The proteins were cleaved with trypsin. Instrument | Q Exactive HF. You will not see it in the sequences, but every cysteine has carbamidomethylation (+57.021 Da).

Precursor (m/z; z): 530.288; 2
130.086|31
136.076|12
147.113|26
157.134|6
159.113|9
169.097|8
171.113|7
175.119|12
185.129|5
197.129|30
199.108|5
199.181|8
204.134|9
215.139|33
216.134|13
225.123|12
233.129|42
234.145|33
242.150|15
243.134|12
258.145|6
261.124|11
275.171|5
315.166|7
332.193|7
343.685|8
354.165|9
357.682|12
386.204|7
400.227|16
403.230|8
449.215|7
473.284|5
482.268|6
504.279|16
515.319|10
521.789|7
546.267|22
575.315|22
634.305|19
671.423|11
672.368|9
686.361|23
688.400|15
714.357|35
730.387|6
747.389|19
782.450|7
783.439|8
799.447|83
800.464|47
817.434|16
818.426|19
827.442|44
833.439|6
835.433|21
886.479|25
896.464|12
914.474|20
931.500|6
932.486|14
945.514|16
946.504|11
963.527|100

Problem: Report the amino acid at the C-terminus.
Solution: Lysine (K)

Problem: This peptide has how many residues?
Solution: It has 10 residues.

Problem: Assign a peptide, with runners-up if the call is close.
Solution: AGLALTEEQK
P(correct): 99%
Other possibilities: none close

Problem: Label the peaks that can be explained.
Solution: y1 = 147.113, y2 = 275.171, y5 = 634.305, y6 = 747.389, y7 = 818.426, b3 = 242.150, y1-NH3 = 130.086, y2-NH3 = 258.145, y3-H2O = 386.204

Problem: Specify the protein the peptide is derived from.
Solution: ABC transporter B family member 20 (KK1_027435, A0A151S7G0), residues 541 to 550 (not unique: other genes encoding it, 1).

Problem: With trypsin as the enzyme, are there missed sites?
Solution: Zero missed sites.